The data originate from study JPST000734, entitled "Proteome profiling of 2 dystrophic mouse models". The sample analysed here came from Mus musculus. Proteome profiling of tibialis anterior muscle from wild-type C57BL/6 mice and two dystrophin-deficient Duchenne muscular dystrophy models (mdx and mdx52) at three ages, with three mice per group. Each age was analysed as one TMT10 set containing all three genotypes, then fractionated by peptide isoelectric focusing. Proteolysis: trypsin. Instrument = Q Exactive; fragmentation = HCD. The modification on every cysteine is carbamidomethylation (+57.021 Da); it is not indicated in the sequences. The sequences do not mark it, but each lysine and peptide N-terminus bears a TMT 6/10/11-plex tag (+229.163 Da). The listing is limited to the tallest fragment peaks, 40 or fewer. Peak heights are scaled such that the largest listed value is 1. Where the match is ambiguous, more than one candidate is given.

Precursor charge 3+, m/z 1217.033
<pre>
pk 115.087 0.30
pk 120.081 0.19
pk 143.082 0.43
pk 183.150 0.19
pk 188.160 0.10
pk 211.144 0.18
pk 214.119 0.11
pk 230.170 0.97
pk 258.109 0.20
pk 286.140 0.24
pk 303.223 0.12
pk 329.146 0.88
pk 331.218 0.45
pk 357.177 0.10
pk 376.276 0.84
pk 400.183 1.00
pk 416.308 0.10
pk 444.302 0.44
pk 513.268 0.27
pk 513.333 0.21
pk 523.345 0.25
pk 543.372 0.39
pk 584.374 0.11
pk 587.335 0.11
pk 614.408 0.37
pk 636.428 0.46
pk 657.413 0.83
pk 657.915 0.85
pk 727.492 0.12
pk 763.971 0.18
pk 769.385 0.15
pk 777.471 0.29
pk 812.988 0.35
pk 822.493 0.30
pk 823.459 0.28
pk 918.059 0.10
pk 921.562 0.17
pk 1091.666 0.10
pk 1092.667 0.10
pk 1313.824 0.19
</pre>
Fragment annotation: 376.276: y1 +K | 523.345: y2 +F | 636.428: y3 +L | 822.493: y5 +AD | 921.562: y6 +V | 1091.666: y8 +GI | 331.218: b1 +T | 444.302: b2 +I | 543.372: b3 +V | 614.408: b4 +A | 727.492: b5 +I | 1313.824: b8 +NKD | 657.413: b8++ | 777.471: b10++ +PE[Methyl] | 812.988: b11++ +A | 918.059: b13++ +PI | 303.223: a1 | 416.308: a2 | 183.150: int PI-CO | 211.144: int PI | 286.140: int VAD | 587.335: int NKD | 120.081: imm. F | 230.170: whole tag | 657.915: b8++ isotope | 1092.667: y8 isotope
Proposed sequence: TIVAINKDPE[Methyl]APIFQVADYGIVADLFK
P(correct): 90%
Modifications: methylation on E10 | Molecular formula: C163[13C]12H277N34[15N]3O46 | Calculated mass: 3648.0787 Da | Share of listed intensity explained: 67% | Bond coverage: 15 of 26 | From protein: Electron transfer flavoprotein subunit alpha, mitochondrial (Etfa, Q99LC5) | Position in protein: 295-321 | Precursor neutral mass: 3648.077 Da | Residues whose order the peaks leave open: N6-D8, P9-E10, P12-I13, F14-Y19, G20-I21, A23-D24